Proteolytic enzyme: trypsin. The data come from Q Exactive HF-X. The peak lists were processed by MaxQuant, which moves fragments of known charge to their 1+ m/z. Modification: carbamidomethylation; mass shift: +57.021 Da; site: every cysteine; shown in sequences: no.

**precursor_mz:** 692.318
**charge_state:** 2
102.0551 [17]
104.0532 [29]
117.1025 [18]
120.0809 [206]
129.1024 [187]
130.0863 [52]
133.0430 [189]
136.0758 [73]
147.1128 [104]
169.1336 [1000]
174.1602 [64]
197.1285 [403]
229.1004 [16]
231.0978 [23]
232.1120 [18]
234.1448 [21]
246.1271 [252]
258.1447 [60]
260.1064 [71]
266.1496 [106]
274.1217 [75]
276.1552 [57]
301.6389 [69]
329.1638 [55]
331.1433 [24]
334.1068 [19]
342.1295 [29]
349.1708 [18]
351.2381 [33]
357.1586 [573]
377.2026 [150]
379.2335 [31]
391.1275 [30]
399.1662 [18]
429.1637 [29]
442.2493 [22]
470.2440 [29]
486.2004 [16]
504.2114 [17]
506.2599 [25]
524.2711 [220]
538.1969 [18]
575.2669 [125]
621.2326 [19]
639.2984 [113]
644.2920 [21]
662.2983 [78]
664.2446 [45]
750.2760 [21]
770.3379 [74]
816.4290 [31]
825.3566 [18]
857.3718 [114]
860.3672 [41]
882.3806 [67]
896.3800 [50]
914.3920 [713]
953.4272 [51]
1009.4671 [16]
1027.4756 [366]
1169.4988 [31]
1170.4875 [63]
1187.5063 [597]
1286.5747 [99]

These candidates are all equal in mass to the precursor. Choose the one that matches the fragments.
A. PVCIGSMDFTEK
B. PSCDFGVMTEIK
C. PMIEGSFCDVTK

Choose A, PVCIGSMDFTEK.

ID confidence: 0.99
Identified fragments: a2+ = 169.1336; y8+ = 914.3920; y10+ = 1187.5063; b3+ = 357.1586; b2+ = 197.1285; y9+ = 1027.4756; int(CI-CO) = 246.1271; y4+ = 524.2711; Imm-F = 120.0809; Imm-C(cam) = 133.0430; y1-H2O+ = 129.1024; y3+ = 377.2026; y7+ = 857.3718; y5+ = 639.2984; y1+ = 147.1128; y11+ = 1286.5747; int(CI) = 274.1217; y6+ = 770.3379; int(VC) = 260.1064; y10-NH3+ = 1170.4875; y2-H2O+ = 258.1447; y2+ = 276.1552; a3+ = 329.1638; y1-NH3+ = 130.0863; y8-H2O+ = 896.3800; b8+ = 860.3672; y10-H2O+ = 1169.4988; int(GSMD) = 391.1275; Imm-M = 104.0532; b4+ = 470.2440; y4-H2O+ = 506.2599; int(CIG) = 331.1433; int(TE) = 231.0978; a4+ = 442.2493; int(SMD) = 334.1068; int(VC-CO) = 232.1120; Imm-E = 102.0551; y9-H2O+ = 1009.4671